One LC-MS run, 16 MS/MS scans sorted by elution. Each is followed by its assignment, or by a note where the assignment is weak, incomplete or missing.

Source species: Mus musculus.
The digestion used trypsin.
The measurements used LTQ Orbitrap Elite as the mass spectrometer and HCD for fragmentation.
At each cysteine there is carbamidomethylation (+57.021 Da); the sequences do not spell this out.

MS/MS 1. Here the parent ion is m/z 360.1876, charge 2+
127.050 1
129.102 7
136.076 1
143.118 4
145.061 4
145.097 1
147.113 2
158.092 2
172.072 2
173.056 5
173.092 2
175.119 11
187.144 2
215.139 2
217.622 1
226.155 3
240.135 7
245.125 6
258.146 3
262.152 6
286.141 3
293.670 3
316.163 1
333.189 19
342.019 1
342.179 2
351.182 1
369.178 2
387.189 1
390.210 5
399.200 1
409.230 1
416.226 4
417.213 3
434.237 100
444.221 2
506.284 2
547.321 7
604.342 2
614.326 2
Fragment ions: {"175.119": "y1 +R", "262.152": "y2 +S", "333.189": "y3 +A", "434.237": "y4 +T", "217.622": "y4(2+)", "547.321": "y5 +I", "604.342": "y6 +G", "173.056": "b2 +DG", "286.141": "b3 +I", "387.189": "b4 +T", "158.092": "y1-NH3", "245.125": "y2-NH3", "316.163": "y3-NH3", "416.226": "y4-H2O", "417.213": "y4-NH3", "293.670": "y6-H2O(2+)", "369.178": "b4-H2O", "145.061": "a2", "258.146": "a3", "351.182": "p-H2O(2+)", "145.097": "internal TA-CO", "173.092": "internal TA", "187.144": "internal IT-CO", "215.139": "internal IT"}
Match: DGITASR - 99%

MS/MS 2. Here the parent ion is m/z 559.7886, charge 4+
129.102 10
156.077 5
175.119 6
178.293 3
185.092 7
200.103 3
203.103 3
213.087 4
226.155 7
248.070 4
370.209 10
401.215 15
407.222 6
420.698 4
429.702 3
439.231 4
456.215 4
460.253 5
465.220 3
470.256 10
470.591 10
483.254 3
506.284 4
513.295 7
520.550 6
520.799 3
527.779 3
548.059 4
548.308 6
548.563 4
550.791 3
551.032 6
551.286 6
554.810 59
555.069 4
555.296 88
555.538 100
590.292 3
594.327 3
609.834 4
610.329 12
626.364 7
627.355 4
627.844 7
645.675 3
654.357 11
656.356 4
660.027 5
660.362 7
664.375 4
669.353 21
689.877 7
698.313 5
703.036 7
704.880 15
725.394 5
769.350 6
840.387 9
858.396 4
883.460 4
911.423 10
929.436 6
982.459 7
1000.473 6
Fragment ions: {"175.119": "y1 +R", "401.215": "y3 +PE", "626.364": "y5 +PK", "883.460": "y7 +EQ", "506.284": "y8(2+) +K", "554.810": "y9(2+) +P", "370.209": "y9(3+)", "654.357": "y11(2+) +AQ", "689.877": "y12(2+) +A", "460.253": "y12(3+)", "725.394": "y13(2+) +A", "645.675": "y17(3+)", "669.353": "y18(3+) +A", "703.036": "y19(3+) +T", "858.396": "b8", "429.702": "b8(2+)", "929.436": "b9 +A", "465.220": "b9(2+)", "1000.473": "b10 +A", "609.834": "y10-H2O(2+)", "610.329": "y10-NH3(2+)", "213.087": "b2-H2O", "698.313": "b6-H2O", "769.350": "b7-H2O", "840.387": "b8-H2O", "420.698": "b8-H2O(2+)", "911.423": "b9-H2O", "456.215": "b9-H2O(2+)", "982.459": "b10-H2O", "203.103": "a2", "555.538": "p-NH3(4+)", "200.103": "internal AQ", "226.155": "internal PK", "483.254": "internal QPKE"}
Match: ETAEREAAAAQPKEQPKPER - 99%

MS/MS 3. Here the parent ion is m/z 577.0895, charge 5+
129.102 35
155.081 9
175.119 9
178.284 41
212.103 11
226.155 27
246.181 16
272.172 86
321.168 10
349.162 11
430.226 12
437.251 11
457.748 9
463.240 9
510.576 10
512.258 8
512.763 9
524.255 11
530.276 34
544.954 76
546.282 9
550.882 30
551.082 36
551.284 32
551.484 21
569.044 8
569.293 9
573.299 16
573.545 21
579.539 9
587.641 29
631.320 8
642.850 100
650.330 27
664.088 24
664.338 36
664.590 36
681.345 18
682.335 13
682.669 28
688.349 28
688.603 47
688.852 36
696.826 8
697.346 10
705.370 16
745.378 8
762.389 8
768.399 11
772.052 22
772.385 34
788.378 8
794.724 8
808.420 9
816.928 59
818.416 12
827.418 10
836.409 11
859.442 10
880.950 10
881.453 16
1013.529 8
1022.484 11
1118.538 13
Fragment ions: {"175.119": "y1 +R", "272.172": "y2 +P", "530.276": "y10(2+)", "642.850": "y12(2+) +PK", "768.399": "y15(2+) +GGH", "816.928": "y16(2+) +P", "544.954": "y16(3+)", "880.950": "y18(2+) +GA", "587.641": "y18(3+)", "631.320": "y19(3+) +M", "650.330": "y20(3+) +G", "772.052": "y25(3+)", "550.882": "y30(5+)", "836.409": "b10", "808.420": "y16-NH3(2+)", "212.103": "internal PGG", "349.162": "internal PGGH", "437.251": "internal PGGPK", "551.082": "y30(5+) M+1", "551.284": "y30(5+) M+2", "551.484": "y30(5+) M+3", "772.385": "y25(3+) M+1", "881.453": "y18(2+) M+1"}
Match: MPGGPKPGGGPGMGAPGGHPKPPHRGGGEPR - 90%

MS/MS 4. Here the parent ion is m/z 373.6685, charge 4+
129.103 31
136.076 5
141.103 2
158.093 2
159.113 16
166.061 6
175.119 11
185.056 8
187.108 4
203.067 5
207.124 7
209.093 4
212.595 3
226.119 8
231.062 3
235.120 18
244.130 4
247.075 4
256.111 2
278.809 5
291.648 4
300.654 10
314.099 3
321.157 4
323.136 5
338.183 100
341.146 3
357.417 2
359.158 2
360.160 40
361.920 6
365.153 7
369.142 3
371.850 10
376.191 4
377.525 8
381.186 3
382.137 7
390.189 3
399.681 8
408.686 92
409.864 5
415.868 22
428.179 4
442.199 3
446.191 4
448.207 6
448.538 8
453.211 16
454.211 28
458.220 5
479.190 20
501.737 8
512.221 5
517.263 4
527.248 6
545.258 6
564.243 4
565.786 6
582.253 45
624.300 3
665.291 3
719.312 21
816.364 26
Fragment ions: {"175.119": "y1 +R", "338.183": "y2 +Y", "453.211": "y3 +D", "582.253": "y4 +E", "719.312": "y5 +H", "360.160": "y5(2+)", "816.364": "y6 +P", "408.686": "y6(2+)", "458.220": "y7(2+) +V", "501.737": "y8(2+) +S", "565.786": "y9(2+) +K", "377.525": "y9(3+)", "415.868": "y10(3+) +D", "454.211": "y11(3+) +D", "247.075": "b2 +MD", "158.093": "y1-NH3", "321.157": "y2-NH3", "564.243": "y4-H2O", "399.681": "y6-H2O(2+)", "159.113": "internal SV-CO", "187.108": "internal SV", "203.067": "internal DD-CO", "207.124": "internal PH-CO", "231.062": "internal DD", "235.120": "internal PH", "244.130": "internal DK", "359.158": "internal DDK", "382.137": "internal HED", "446.191": "internal DDKS", "479.190": "internal PHED", "136.076": "imm Y"}
Match: MDDKSVPHEDYR - 99%

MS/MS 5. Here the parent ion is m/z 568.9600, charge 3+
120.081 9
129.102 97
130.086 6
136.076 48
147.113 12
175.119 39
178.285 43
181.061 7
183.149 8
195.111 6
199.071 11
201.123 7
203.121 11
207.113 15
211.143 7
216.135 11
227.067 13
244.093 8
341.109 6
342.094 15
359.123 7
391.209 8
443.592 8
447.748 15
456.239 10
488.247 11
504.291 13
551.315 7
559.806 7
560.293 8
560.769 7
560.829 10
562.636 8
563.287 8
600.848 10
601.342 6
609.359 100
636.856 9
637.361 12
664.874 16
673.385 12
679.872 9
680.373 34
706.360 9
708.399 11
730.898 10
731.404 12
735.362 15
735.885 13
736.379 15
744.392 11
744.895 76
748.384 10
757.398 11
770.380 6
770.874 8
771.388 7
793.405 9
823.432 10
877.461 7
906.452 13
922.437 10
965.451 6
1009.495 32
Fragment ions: {"175.119": "y1 +R", "488.247": "y4 +PSE", "391.209": "y6(2+) +HR", "447.748": "y7(2+) +I", "504.291": "y8(2+) +L", "560.829": "y9(2+) +L", "609.359": "y10(2+) +P", "673.385": "y11(2+) +Q", "730.898": "y12(2+) +D", "877.461": "y7-NH3", "600.848": "y10-NH3(2+)", "664.874": "y11-NH3(2+)", "227.067": "b2-H2O", "342.094": "b3-H2O", "906.452": "b8-H2O", "563.287": "p-NH3(3+)", "731.404": "y12(2+) M+1"}
Match: EDDQPLLIHRPSER - 99%

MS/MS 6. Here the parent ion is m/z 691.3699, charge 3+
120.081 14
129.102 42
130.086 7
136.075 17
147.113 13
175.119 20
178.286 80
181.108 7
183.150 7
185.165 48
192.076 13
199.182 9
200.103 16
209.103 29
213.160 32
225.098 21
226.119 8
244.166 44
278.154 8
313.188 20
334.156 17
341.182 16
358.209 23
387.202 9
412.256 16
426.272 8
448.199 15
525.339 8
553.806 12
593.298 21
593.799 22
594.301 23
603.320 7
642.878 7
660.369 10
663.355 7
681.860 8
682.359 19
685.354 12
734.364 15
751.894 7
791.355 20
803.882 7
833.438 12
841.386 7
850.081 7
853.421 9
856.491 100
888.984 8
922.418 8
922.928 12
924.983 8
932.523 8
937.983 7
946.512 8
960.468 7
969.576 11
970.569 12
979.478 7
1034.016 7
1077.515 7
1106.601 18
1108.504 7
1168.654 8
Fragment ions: {"147.113": "y1 +K", "278.154": "y2 +M", "682.359": "y6", "1106.601": "y10", "553.806": "y10(2+)", "888.984": "y17(2+)", "209.103": "b2 +AH", "853.421": "b9", "129.102": "y1-H2O", "130.086": "y1-NH3", "181.108": "a2", "120.081": "imm F"}
Match: AHSSTVGVNLPQKASGFLMK - 90%

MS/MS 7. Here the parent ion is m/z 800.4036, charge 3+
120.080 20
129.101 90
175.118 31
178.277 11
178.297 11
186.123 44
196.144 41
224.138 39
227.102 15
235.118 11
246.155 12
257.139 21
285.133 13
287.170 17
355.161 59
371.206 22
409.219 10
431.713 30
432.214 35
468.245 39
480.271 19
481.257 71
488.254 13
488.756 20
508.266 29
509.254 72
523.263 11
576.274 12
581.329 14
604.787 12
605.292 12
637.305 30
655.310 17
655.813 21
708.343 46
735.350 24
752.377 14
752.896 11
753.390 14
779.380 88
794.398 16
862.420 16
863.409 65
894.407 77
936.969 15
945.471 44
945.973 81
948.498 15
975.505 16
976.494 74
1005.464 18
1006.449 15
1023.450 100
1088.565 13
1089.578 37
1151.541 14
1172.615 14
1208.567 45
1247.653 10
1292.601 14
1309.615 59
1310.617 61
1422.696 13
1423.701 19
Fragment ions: {"863.409": "y7", "432.214": "y7(2+)", "976.494": "y8 +L", "488.756": "y8(2+)", "523.263": "b8(2+)", "1423.701": "b11 +QLH", "129.101": "y1-H2O", "355.161": "b3-H2O", "945.471": "b16-NH3(2+)", "794.398": "p-H2O(3+)", "945.973": "b16-NH3(2+) M+1"}
Match: KEDM(+15.99)LQQRQLHLEGALCWK - 45%; or KEDM(+15.99)LQQRQHLLEGALCWK - 10%
The order of two neighbouring residues is in doubt.

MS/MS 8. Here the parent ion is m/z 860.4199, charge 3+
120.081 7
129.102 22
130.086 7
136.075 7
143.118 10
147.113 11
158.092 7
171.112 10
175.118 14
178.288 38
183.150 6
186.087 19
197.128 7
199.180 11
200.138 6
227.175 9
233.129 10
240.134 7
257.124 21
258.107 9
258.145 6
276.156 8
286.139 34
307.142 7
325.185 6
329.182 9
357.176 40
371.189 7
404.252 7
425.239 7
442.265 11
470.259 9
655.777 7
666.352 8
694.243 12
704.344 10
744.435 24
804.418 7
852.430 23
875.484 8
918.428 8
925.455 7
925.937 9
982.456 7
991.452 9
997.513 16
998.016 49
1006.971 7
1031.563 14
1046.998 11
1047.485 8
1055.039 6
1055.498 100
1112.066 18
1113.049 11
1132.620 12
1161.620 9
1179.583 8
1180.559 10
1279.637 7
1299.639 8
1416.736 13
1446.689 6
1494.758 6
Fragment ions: {"147.113": "y1 +K", "276.156": "y2 +E", "404.252": "y3 +K", "1416.736": "y11", "1006.971": "y16(2+)", "1055.498": "y17(2+) +P", "171.112": "b2 +VA", "286.139": "b3 +D", "357.176": "b4 +A", "470.259": "b5 +I", "129.102": "y1-H2O", "130.086": "y1-NH3", "1046.998": "y17-NH3(2+)", "143.118": "a2", "258.145": "a3", "329.182": "a4", "442.265": "a5", "258.107": "internal ADA", "371.189": "internal ADAI", "136.075": "imm Y"}
Match: VADAIPYCSADWALLREDEKEK - 90%

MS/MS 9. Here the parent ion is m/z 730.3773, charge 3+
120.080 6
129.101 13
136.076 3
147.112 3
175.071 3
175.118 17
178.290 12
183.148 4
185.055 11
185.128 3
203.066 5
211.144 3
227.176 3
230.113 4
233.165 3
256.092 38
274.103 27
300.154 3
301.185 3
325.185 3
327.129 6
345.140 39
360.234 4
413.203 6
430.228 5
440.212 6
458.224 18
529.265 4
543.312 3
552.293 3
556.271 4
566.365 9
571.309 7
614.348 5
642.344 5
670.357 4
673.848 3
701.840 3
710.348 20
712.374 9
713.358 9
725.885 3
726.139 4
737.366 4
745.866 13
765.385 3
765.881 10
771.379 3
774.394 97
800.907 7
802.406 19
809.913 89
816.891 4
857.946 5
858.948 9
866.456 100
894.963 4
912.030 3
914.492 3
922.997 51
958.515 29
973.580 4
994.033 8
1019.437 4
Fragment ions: {"147.112": "y1 +K", "360.234": "y3 +GR", "774.394": "y13(2+)", "809.913": "y14(2+) +A", "866.456": "y15(2+) +L", "922.997": "y16(2+) +L", "958.515": "y17(2+) +A", "994.033": "y18(2+) +A", "203.066": "b2 +DS", "274.103": "b3 +A", "345.140": "b4 +A", "458.224": "b5 +L", "571.309": "b6 +L", "642.344": "b7 +A", "129.101": "y1-H2O", "765.385": "y13-H2O(2+)", "765.881": "y13-NH3(2+)", "800.907": "y14-H2O(2+)", "857.946": "y15-NH3(2+)", "185.055": "b2-H2O", "256.092": "b3-H2O", "327.129": "b4-H2O", "440.212": "b5-H2O", "175.071": "a2", "430.228": "a5", "183.148": "internal PL-CO", "185.128": "internal AL", "211.144": "internal PL", "227.176": "internal LL", "230.113": "internal SAA", "120.080": "imm F"}
Match: DSAALLAPLFSEEEAREGRK - 90%
Likely interfering peptide: VDKTVAPSTCSKPTCPPPELLGGPSVFIFPPKPK, charge 5, m/z 730.59; its peaks: b5 543.312, y5 566.365, b6 614.348, y8 973.580

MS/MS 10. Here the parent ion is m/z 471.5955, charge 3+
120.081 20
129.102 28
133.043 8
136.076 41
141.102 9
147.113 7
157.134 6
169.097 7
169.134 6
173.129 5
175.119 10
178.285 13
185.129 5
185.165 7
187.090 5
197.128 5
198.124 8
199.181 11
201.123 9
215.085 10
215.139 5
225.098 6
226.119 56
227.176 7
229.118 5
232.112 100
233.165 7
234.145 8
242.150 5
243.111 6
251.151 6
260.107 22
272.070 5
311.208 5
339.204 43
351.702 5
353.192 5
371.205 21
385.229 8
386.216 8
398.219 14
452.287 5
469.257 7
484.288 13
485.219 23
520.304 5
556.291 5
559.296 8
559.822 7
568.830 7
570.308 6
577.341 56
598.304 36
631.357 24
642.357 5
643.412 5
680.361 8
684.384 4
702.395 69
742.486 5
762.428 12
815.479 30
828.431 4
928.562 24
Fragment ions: {"147.113": "y1 +K", "234.145": "y2 +S", "371.205": "y3 +H", "484.288": "y4 +L", "631.357": "y5 +F", "702.395": "y6 +A", "351.702": "y6(2+)", "815.479": "y7 +I", "928.562": "y8 +I", "577.341": "y10(2+) +PQ", "385.229": "y10(3+)", "260.107": "b2 +CV", "485.219": "b4 +PQ", "598.304": "b5 +I", "129.102": "y1-H2O", "353.192": "y3-H2O", "684.384": "y6-H2O", "520.304": "y9-NH3(2+)", "568.830": "y10-NH3(2+)", "133.043": "a1", "232.112": "a2", "570.308": "a5", "157.134": "internal IA-CO", "169.134": "internal VP-CO", "185.129": "internal IA", "197.128": "internal VP", "198.124": "internal PQ-CO", "199.181": "internal II-CO", "225.098": "internal HS", "226.119": "internal PQ", "227.176": "internal II", "242.150": "internal QI", "251.151": "internal LH", "339.204": "internal PQI", "398.219": "internal FLH", "452.287": "internal PQII", "469.257": "internal AFLH", "120.081": "imm F"}
Match: CVPQIIAFLHSK - 99%

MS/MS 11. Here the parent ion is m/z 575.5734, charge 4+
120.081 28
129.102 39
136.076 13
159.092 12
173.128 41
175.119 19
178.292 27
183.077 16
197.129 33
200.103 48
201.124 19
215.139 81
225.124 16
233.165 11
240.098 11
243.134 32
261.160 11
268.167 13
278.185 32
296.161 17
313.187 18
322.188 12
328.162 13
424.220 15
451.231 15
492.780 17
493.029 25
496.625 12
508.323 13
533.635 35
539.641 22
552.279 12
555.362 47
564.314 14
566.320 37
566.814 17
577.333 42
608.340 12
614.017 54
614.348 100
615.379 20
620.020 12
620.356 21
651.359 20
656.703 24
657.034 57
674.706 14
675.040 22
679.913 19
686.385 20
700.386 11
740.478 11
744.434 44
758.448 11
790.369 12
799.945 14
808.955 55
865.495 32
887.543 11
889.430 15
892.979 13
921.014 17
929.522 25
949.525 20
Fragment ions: {"175.119": "y1 +R", "555.362": "y5", "278.185": "y5(2+)", "740.478": "y7 +GK", "887.543": "y8 +F", "508.323": "y9(2+) +K", "679.913": "y12(2+) +ETI", "744.434": "y13(2+) +E", "496.625": "y13(3+)", "808.955": "y14(2+) +E", "539.641": "y14(3+)", "865.495": "y15(2+) +I", "577.333": "y15(3+)", "929.522": "y16(2+) +Q", "620.020": "y16(3+)", "686.385": "y18(3+) +AQ", "243.134": "b2 +EL", "799.945": "y14-H2O(2+)", "921.014": "y16-NH3(2+)", "225.124": "b2-H2O", "296.161": "b3-H2O", "424.220": "b4-H2O", "552.279": "b5-H2O", "215.139": "a2", "200.103": "internal AQ", "268.167": "internal PLG", "313.187": "internal LAQ", "328.162": "internal AQQ", "120.081": "imm F", "620.356": "y16(3+) M+1"}
Match: ELAQQIEEETIKFGKPLGIR - 99%

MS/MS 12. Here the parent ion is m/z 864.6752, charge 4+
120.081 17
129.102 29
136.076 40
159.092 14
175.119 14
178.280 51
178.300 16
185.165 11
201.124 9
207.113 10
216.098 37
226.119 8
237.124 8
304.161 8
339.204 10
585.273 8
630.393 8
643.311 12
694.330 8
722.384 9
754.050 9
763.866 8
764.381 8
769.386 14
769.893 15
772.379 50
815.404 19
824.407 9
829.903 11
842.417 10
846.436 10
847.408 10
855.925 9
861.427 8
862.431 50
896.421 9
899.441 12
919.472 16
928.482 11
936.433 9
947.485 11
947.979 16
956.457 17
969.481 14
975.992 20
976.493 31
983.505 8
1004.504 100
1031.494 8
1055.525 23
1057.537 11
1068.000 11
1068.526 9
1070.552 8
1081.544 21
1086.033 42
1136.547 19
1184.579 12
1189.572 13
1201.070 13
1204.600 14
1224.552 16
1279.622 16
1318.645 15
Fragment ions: {"175.119": "y1 +R", "630.393": "y6", "769.386": "y13(2+)", "862.431": "y14(2+) +W", "947.485": "y16(2+) +GI", "975.992": "y17(2+) +G", "1004.504": "y18(2+) +G", "1086.033": "y19(2+) +Y", "1136.547": "y20(2+) +T", "1201.070": "y21(2+) +E", "216.098": "b2 +SQ", "899.441": "b8", "956.457": "b9 +G", "1055.525": "b10 +V", "1184.579": "b11 +E", "643.311": "b12(2+) +T", "120.081": "imm F", "136.076": "imm Y", "159.092": "imm W", "769.893": "y13(2+) M+1", "947.979": "y16(2+) M+1", "976.493": "y17(2+) M+1"}
Match: SQVGYHQVGVETYGGGIWSTWFDRDLTLAGR - 90%

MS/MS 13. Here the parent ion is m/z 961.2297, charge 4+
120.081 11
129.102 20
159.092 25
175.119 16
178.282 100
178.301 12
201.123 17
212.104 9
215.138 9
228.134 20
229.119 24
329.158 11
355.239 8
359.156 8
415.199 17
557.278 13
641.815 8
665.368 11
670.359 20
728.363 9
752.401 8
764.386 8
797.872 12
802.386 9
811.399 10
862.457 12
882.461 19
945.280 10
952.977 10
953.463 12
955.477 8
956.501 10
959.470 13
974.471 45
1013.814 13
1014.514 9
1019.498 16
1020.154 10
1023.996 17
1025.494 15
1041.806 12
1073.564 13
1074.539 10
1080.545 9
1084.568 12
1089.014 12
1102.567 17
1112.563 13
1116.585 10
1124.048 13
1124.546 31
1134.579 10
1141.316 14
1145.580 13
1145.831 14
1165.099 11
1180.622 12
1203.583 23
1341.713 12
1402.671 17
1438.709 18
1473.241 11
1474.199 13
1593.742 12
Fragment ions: {"175.119": "y1 +R", "665.368": "y5", "1593.742": "y13", "974.471": "y16(2+) +PKE", "1023.996": "y17(2+) +V", "1124.048": "y19(2+) +AE", "1473.241": "y26(2+)", "229.119": "b2 +VE", "415.199": "b3 +W", "557.278": "b5 +AA", "670.359": "b6 +L", "1116.585": "b21-NH3(2+)", "1165.099": "b22-NH3(2+)", "201.123": "a2", "355.239": "internal AALV", "120.081": "imm F", "159.092": "imm W", "1124.546": "y19(2+) M+1"}
Match: VEWAALVQAADTLNLAEVPKEPTEGYEHDETFLR - 90%

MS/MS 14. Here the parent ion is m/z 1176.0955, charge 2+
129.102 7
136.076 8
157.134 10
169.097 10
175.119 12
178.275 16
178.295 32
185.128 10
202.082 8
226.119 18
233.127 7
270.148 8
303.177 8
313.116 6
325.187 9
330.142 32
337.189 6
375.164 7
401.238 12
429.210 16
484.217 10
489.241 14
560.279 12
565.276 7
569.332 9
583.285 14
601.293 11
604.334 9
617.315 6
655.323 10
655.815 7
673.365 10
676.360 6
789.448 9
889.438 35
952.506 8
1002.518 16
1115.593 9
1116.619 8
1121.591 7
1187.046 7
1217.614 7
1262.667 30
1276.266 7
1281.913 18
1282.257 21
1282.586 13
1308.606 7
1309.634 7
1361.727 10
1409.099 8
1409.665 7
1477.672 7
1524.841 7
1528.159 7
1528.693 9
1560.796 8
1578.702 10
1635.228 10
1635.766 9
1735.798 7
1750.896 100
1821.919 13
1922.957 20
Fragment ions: {"175.119": "y1 +R", "303.177": "y2 +Q", "489.241": "y4 +GE", "560.279": "y5 +A", "673.365": "y6 +L", "889.438": "y8 +SE", "1002.518": "y9 +I", "1115.593": "y10 +L", "1262.667": "y11 +F", "1361.727": "y12 +V", "1750.896": "y15 +PEY", "1821.919": "y16 +A", "1922.957": "y17 +T", "202.082": "b2 +SN", "330.142": "b3 +Q", "429.210": "b4 +V", "601.293": "b6 +TA", "313.116": "b3-NH3", "583.285": "b6-H2O", "157.134": "internal LA-CO", "169.097": "internal AP", "185.128": "internal LA", "136.076": "imm Y"}
Match: SNQVTAPEYVFLISELAGEQR - 99%

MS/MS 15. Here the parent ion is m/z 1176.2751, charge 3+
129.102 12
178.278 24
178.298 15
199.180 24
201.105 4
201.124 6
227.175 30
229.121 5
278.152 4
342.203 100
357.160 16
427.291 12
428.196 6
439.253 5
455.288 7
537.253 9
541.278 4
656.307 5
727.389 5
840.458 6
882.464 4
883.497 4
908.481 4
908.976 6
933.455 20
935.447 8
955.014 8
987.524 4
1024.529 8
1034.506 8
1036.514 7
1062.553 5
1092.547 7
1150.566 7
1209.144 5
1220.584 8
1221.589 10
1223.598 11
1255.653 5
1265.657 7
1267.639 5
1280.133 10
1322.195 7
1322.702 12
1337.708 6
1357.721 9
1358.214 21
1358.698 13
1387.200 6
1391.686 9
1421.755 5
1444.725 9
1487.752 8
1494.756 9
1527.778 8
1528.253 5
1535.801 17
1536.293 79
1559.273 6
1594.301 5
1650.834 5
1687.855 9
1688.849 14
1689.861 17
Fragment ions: {"840.458": "y8", "727.389": "y14(2+)", "955.014": "y18(2+)", "1092.547": "y20(2+) +CD", "1223.598": "y22(2+) +FD", "1280.133": "y23(2+) +L", "1387.200": "y25(2+) +TL", "1444.725": "y26(2+) +D", "1594.301": "y29(2+) +AEV", "1650.834": "y30(2+) +L", "227.175": "b2 +LL", "199.180": "a2"}
Match: LLLAEVDTLLFDCDGVLWRGETAVPGAPETLR - 90%
Likely interfering peptide: LLDLPMQALNCVLAGVKPSLGIWTPEAVCVMK, charge 3, m/z 1175.29; its peaks: y2 278.152, b3 342.203, b4 455.288, y4 537.253, y8 933.455, y9 1034.506, y10 1220.584, y15 1687.855

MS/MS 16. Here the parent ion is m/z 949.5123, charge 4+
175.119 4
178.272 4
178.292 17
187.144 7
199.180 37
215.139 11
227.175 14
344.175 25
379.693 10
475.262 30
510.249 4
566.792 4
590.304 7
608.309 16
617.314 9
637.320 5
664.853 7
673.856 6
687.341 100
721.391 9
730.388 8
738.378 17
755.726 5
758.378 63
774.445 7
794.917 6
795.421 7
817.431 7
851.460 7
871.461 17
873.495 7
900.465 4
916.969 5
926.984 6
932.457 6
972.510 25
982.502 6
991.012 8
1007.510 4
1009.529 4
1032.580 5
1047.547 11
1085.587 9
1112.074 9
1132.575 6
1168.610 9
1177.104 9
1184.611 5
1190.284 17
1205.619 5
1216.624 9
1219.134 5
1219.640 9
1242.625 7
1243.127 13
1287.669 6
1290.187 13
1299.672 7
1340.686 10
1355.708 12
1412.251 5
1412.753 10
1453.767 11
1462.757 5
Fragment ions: {"175.119": "y1 +R", "475.262": "y5", "687.341": "y7 +PD", "344.175": "y7(2+)", "758.378": "y8 +A", "379.693": "y8(2+)", "871.461": "y9 +I", "972.510": "y10 +T", "1085.587": "y11 +I", "1216.624": "y12 +M", "1287.669": "y13 +A", "926.984": "y18(2+)", "991.012": "y19(2+) +Q", "1047.547": "y20(2+) +L", "1112.074": "y21(2+) +E", "1168.610": "y22(2+) +L", "1219.134": "y23(2+) +T", "1190.284": "y33(3+)", "227.175": "b2 +LI", "817.431": "b7", "730.388": "b13(2+)", "851.460": "b15(2+) +LE", "1290.187": "b23(2+)", "1355.708": "b24(2+) +M", "1412.251": "b25(2+) +I", "982.502": "y19-NH3(2+)", "721.391": "b13-H2O(2+)", "1453.767": "b26-H2O(2+)", "199.180": "a2", "187.144": "internal LT-CO", "215.139": "internal LT", "1219.640": "y23(2+) M+1", "1412.753": "b25(2+) M+1"}
Match: LIPNQNHLLDSLTLELQDVITHAMITIAPDGGVSR - 99%